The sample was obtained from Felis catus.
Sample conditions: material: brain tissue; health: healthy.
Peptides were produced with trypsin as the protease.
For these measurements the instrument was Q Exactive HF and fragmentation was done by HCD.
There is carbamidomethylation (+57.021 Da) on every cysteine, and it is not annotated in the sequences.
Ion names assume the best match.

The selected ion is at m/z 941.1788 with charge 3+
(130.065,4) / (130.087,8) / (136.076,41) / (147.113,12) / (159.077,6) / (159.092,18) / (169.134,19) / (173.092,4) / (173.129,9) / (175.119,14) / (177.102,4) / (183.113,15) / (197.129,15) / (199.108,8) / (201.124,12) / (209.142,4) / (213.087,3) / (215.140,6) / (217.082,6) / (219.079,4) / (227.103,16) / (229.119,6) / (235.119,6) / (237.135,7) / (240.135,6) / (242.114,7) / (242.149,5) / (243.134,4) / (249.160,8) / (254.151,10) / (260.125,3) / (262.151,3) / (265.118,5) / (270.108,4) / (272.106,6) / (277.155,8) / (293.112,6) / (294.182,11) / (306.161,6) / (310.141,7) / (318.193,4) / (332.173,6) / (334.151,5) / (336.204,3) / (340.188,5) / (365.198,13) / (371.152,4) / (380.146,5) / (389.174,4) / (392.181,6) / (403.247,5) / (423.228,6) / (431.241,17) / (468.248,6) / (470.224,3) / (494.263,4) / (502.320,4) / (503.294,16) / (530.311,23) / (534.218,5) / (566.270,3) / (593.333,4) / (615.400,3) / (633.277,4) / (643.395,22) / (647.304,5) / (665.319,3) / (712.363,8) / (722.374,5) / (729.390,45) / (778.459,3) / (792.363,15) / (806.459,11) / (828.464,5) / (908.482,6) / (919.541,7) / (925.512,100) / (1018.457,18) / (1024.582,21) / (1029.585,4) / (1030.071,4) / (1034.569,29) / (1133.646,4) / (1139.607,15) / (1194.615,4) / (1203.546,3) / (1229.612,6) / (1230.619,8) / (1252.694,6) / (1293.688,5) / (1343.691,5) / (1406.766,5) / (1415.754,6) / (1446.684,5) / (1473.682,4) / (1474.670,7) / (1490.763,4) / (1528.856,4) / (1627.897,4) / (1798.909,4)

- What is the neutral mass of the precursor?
  The expression (m/z − 1.00728) × 3 evaluates to 2820.515 Da.

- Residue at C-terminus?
  Arginine (R)

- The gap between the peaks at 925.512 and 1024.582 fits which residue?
  The separation is 99.070, consistent with valine (V) at residue mass 99.068.

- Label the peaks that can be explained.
  925.512 (y(8)) | 729.390 (y(6)) | 136.076 (immonium Y) | 530.311 (int PPHVV) | 643.395 (int PPHVVI) | 1024.582 (y(9)) | 169.134 (int VP-CO) | 431.241 (int PPHV) | 503.294 (y(4)) | 227.103 (int PE) | 1139.607 (y(10)) | 183.113 (b(2)-H2O) | 197.129 (int VP) | 175.119 (y(1)) | 365.198 (y(6)²⁺) | 201.124 (b(2)) | 294.182 (int PVP) | 254.151 (b(3)-H2O) | 173.129 (a(2)) | 199.108 (int PE-CO) | 249.160 (int YL-CO) | 712.363 (y(6)-NH3) | 277.155 (int YL) | 237.135 (int HV) | 242.114 (int TAS-H2O) | 332.173 (int PPH) | 235.119 (int PH) | 1415.754 (y(12)) | 1252.694 (y(11)) | 215.140 (int EI-CO) | 392.181 (int YID) | 468.248 (int PEIQ) | 159.077 (int AS) | 293.112 (int EY) | 217.082 (int SE) | 229.119 (int ID) | 908.482 (y(8)-NH3) | 1293.688 (b(12)) | 828.464 (y(7)) | 380.146 (int SEY) | 340.188 (int PEI) | 242.149 (int IQ) | 1406.766 (b(13)) | 265.118 (int EY-CO) | 1528.856 (y(13)) | 209.142 (int HV-CO) | 173.092 (int TA) | 1194.615 (b(11)) | 243.134 (int EI) | 1627.897 (y(14)) | 1029.585 (y(18)²⁺) | 470.224 (b(5)-H2O) | 262.151 (y(2)) | 260.125 (int TAS) | 336.204 (int HVV)

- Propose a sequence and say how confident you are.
  VTASEYLPPHVVIYIDVPVPEIQSR
Chance of being right: 0.99

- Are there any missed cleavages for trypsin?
  None.

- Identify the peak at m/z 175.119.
  m/z 175.119 corresponds to y(1), i.e. the last residue (R), charge 1+.